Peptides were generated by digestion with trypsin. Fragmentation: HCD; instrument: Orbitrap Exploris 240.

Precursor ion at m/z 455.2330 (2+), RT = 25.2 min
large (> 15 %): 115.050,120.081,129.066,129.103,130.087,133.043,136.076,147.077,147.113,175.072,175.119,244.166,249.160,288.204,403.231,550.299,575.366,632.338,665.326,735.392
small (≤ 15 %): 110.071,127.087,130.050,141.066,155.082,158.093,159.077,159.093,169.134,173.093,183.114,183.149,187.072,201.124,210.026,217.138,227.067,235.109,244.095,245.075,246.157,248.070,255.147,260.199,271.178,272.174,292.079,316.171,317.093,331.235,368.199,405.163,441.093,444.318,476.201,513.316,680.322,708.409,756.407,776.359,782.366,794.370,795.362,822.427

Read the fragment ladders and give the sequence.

Since the precursor at m/z 455.2330 has charge 2+, its neutral mass is 908.451 Da.

With water plus a proton (19.018) as the starting point, the y ladder from the C-terminus reads:
y1 147.113: +128.095 = K
y2 260.199: +113.086 = L/I
y3 331.235: +71.036 = A
y4 444.318: +113.083 = L/I
y5 575.366: +131.048 = M
y6 735.392: +160.026 = C(+57.02)
y7 822.427: +87.035 = S
MH+ minus the last y ion: 87.03 = S

Matched peptide: SSC[Carbamidomethyl]MLAIK. Calculated mass: 908.446 Da. Telling L from I takes more than these masses.

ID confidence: firm
Annotated peaks: 147.113 y1 | 260.199 y2 | 331.235 y3 | 444.318 y4 | 575.366 y5 | 735.392 y6 | 368.199 y6++ | 822.427 y7 | 175.072 b2 | 129.103 y1-H2O | 130.087 y1-NH3 | 317.093 b3-H2O | 147.077 a2 | 133.043 immonium C(cam)